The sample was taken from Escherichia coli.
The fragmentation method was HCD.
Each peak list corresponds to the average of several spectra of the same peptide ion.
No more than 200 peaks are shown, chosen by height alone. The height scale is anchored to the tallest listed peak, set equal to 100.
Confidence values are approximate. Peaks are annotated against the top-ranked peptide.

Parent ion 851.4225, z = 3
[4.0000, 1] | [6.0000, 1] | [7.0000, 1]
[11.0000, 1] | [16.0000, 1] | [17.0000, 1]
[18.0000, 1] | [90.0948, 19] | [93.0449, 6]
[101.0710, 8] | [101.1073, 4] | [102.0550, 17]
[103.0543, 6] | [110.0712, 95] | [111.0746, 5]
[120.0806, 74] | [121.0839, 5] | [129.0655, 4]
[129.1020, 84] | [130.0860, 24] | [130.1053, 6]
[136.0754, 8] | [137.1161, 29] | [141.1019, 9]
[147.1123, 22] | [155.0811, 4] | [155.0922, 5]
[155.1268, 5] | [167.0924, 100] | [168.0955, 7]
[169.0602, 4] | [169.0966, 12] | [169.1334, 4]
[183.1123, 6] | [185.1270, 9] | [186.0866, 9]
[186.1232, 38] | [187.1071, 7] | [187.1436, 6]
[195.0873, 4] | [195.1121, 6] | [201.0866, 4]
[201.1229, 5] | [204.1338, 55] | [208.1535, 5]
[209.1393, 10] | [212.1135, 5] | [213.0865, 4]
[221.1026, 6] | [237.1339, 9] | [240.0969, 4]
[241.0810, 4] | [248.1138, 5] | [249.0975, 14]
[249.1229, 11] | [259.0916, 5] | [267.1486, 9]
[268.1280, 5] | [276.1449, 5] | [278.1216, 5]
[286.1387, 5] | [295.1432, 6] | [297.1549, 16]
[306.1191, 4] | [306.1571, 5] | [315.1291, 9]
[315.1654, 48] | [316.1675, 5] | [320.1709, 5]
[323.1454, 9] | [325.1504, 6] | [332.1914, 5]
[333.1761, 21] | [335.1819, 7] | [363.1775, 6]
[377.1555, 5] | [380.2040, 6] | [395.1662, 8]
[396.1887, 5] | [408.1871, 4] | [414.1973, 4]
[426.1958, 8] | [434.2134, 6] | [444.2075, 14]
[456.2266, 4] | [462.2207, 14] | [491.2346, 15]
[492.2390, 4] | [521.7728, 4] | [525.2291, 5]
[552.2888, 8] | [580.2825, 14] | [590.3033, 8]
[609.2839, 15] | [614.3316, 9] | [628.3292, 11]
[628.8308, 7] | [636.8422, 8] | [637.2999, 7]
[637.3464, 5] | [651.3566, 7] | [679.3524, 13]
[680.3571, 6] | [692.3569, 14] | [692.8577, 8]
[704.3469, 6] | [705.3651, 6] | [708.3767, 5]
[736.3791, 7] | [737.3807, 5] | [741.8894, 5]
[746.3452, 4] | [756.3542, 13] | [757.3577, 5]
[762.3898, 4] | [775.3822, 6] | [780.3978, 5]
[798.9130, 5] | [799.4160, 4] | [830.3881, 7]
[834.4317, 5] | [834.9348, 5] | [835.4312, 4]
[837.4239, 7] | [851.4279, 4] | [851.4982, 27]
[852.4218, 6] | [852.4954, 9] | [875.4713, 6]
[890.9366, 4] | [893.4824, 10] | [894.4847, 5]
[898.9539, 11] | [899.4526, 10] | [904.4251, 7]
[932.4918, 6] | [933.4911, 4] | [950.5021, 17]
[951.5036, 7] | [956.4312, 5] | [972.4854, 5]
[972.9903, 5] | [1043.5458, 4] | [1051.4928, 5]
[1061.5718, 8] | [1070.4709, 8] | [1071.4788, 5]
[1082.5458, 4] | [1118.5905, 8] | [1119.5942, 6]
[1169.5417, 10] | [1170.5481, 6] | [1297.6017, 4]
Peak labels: 101.0710 imm Q, 101.1073 imm K, 102.0550 imm E, 110.0712 imm H, 111.0746 imm H isotope, 120.0806 imm F, 121.0839 imm F isotope, 129.1020 y1-H2O, 130.0860 y1-NH3, 130.1053 y1-H2O isotope, 147.1123 y1, 167.0924 y3++, 169.0966 b2-NH3, 186.0866 internal NA, 186.1232 b2, 187.1071 y2-NH3, 201.0866 internal AE, 204.1338 y2, 209.1393 internal HV-CO, 237.1339 internal HV, 241.0810 internal EE-H2O, 259.0916 internal EE, 267.1486 internal FF-CO, 295.1432 internal FF, 297.1549 b3-H2O, 306.1571 internal PAH, 315.1291 internal NAE, 315.1654 b3, 316.1675 b3 isotope, 333.1761 y3, 377.1555 internal EQH-H2O, 395.1662 internal EQH, 414.1973 internal VNAE, 426.1958 b4-NH3, 434.2134 internal PAHQ, 444.2075 y4-H2O, 462.2207 y4, 552.2888 a5, 580.2825 b5, 609.2839 y5, 628.3292 b11++, 628.8308 b11++ isotope, 651.3566 a6, 679.3524 b6, 680.3571 b6 isotope, 692.3569 b12++, 692.8577 b12++ isotope, 741.8894 b13++, 756.3542 y6, 757.3577 y6 isotope, 798.9130 b14++, 799.4160 b14++ isotope, 834.4317 b15++, 834.9348 b15++ isotope, 835.4312 b15++ 2nd isotope, 837.4239 b7, 851.4279 precursor+++, 898.9539 b16++, 899.4526 b16++ isotope, 932.4918 b8-H2O, 933.4911 b8-H2O isotope, 950.5021 b8, 951.5036 b8 isotope, 956.4312 y8, 972.4854 b17++, 972.9903 b17++ isotope, 1070.4709 y9, 1071.4788 y9 isotope, 1118.5905 b10, 1119.5942 b10 isotope, 1169.5417 y10, 1170.5481 y10 isotope, 1297.6017 y11
Match: GKEQHVT(+57.02)IPAHQVNAEFFEEGK
Confidence: firm, 99%
Chemical formula: C113H170N32O36
Theoretical neutral mass: 2551.2456 Da
From protein: Glutamine synthetase (glnA, P0A9C5)
Taxon: Escherichia coli